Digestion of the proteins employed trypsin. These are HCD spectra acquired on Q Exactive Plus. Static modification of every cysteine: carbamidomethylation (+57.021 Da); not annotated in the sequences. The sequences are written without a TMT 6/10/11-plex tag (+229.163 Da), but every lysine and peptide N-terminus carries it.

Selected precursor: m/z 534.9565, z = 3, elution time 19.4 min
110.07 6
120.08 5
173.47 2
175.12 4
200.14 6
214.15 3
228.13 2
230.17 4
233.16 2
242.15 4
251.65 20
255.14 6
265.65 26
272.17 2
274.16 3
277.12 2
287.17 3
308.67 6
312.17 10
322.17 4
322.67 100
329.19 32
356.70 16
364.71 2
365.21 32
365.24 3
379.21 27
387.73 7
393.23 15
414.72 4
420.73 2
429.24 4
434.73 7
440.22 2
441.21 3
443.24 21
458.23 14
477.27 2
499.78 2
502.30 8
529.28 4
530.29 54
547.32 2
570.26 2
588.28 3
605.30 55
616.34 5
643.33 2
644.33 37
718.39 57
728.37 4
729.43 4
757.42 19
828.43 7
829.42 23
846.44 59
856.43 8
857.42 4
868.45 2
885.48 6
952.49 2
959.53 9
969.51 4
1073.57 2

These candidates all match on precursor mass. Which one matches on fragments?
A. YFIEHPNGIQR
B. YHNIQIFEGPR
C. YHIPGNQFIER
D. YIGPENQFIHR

Option B, YHNIQIFEGPR. Ion matches (b and y): 2 for A, 19 for B, 5 for C and 2 for D.

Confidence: 99%
Marked peaks:
y1 175.12
y2 272.17
y3 329.19
y4 458.23
y5 605.30
y6 718.39
y7 846.44
y8 959.53
y9 1073.57
b1 393.23
b2 530.29
b2(2+) 265.65
b3 644.33
b3(2+) 322.67
b4 757.42
b4(2+) 379.21
b5 885.48
b5(2+) 443.24
b6(2+) 499.78
y2-NH3 255.14
y3-NH3 312.17
y4-H2O 440.22
y4-NH3 441.21
y5-NH3 588.28
y7-H2O 828.43
y7-NH3 829.42
y7-H2O(2+) 414.72
b5-NH3 868.45
b5-NH3(2+) 434.73
a1 365.24
a2 502.30
a3 616.34
precursor-NH3(3+) 529.28
internal-NI-CO 200.14
internal-IQ-CO 214.15
internal-NI 228.13
internal-IQ 242.15
internal-FE 277.12
immonium H 110.07
immonium F 120.08
intact tag 230.17